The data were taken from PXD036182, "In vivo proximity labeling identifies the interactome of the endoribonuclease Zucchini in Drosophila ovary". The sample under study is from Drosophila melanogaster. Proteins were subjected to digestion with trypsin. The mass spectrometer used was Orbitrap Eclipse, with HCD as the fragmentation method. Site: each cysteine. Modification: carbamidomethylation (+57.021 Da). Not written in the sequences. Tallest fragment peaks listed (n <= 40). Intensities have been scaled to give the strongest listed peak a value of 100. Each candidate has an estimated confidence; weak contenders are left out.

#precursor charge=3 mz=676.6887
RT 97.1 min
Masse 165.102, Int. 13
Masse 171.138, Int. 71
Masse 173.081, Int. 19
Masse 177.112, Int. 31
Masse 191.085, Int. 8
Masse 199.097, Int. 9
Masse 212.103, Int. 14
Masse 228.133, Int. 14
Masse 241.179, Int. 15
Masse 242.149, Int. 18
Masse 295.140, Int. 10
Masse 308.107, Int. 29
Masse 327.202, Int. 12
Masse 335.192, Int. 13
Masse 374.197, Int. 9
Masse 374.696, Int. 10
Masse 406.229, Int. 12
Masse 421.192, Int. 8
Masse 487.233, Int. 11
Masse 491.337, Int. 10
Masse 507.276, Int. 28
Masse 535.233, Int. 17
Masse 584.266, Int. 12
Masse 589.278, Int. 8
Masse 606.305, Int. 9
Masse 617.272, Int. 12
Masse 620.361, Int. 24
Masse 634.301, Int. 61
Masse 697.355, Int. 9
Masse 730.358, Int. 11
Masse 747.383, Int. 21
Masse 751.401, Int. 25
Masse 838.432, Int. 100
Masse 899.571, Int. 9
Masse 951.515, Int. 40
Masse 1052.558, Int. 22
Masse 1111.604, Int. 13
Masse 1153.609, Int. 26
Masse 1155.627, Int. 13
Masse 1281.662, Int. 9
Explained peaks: y3+ (335.192); y4+ (406.229); y5+ (507.276); y6+ (620.361); y7+ (751.401); y8+ (838.432); y9+ (951.515); y10+ (1052.558); y11+ (1153.609); y12+ (1281.662); b2+ (308.107); b3+ (421.192); b4+ (535.233); b5+ (634.301); b6+ (747.383); b5-NH3+ (617.272); b6-NH3+ (730.358); a5+ (606.305); int(LN) (228.133); int(IQ) (242.149); int(LNV) (327.202); int(CLNV) (487.233)
Possible identities:
1) FCLNVIQTTLSMLTASTK [99%]
Modified residues: only the fixed ones
Molecular formula: C88H150N22O28S2
Precursor error: +0.6 ppm
Share of listed intensity explained: 65%
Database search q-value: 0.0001
Organism: Drosophila melanogaster
Residues whose order the peaks leave open: F1-C2, S16-K18